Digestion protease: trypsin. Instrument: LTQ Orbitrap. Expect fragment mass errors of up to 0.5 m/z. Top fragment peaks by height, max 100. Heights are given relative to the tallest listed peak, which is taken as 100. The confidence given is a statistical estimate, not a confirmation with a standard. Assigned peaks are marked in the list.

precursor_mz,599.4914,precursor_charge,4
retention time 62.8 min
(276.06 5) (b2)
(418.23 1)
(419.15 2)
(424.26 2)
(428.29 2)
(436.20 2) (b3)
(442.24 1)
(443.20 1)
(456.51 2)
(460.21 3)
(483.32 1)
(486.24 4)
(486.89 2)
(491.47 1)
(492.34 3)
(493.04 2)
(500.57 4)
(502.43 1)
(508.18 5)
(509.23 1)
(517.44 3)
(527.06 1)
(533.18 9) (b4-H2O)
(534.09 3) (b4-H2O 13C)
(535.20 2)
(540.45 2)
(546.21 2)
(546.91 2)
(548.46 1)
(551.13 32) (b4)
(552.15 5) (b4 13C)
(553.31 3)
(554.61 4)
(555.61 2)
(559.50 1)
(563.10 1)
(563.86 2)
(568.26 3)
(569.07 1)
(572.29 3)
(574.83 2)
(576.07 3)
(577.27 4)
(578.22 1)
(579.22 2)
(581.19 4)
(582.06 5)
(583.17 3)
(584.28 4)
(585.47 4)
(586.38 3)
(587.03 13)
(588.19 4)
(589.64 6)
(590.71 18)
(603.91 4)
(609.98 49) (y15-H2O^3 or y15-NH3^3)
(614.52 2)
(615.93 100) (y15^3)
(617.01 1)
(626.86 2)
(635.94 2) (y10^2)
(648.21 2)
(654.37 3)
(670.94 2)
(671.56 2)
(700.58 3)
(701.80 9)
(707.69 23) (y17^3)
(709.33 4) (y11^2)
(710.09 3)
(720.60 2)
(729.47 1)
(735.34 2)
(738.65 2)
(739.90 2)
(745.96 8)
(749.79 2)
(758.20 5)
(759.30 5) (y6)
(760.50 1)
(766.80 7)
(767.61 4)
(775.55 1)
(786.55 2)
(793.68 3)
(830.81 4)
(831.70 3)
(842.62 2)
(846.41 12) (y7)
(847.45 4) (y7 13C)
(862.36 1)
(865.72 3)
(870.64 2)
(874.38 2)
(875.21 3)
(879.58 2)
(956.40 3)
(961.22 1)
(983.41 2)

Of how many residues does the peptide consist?
It contains 19 residues.

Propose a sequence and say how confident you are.
C(cam)DC(cam)DPSKDFTWHSYSC(cam)TTK, confident

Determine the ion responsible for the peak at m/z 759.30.
It is y6 at m/z 759.30: the last 6 residues (YSCTTK), charge 1+.